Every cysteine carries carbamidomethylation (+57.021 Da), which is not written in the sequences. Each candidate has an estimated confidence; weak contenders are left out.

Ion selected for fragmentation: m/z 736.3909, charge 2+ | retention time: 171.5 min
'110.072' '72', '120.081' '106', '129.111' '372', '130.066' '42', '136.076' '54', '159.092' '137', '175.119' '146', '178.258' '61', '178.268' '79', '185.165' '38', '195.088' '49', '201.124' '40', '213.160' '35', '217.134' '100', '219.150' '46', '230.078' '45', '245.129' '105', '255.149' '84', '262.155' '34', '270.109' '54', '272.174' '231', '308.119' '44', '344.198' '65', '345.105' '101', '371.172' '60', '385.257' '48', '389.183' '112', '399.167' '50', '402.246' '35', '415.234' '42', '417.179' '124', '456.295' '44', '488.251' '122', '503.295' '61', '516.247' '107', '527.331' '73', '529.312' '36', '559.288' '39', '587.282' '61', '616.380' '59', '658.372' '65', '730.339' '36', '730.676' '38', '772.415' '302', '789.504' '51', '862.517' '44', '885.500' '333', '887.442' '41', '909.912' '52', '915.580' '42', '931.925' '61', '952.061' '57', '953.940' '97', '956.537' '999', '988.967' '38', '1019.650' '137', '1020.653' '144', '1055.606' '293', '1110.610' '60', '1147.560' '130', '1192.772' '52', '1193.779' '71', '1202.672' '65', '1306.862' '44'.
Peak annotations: y1 +R (175.12); y2 +P (272.17); y3 +I (385.26); y4 +A (456.30); y5 +A (527.33); y6 +M (658.37); y7 +N (772.42); y8 +I (885.50); y9 +A (956.54); y10 +V (1055.61); y11 +F (1202.67); b3 +N[+0.9840]GP (270.11); b4 +F (417.18); b5 +V (516.25); b6 +A (587.28); y2-NH3 (255.15); b4-H2O (399.17); a4 (389.18); a5 (488.25); a6 (559.29); int(PF-CO) (217.13); int(PF) (245.13); int(PFV) (344.20); int(PFVA) (415.23); imm. F (120.08)
Peptide call: N[+0.9840]GPFVAINMAAIPR
P(correct): 98%
Precursor error: +1.3 ppm
Share of listed intensity explained: 58%
Backbone bonds with an ion: 11 of 13
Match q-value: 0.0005
Source protein: DNA-binding transcriptional regulator NtrC (ntrC, Q2K8V2)
Residues: 187-200
Protein's organism: Rhizobium etli
Stretches of unproven order: N1-P3

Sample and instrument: The specimen is from Rhizobium etli CFN 42. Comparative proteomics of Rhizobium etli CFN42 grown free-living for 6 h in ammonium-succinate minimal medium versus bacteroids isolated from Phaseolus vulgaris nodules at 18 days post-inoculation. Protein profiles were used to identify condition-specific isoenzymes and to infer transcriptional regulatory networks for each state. Conditions of this sample: strain: CFN42; material: free-living cells; setting: free-living culture; time: 6 h growth; medium: minimal medium with ammonium chloride and succinate. Cleaved with trypsin. Spectra from LTQ, fragmentation method HCD.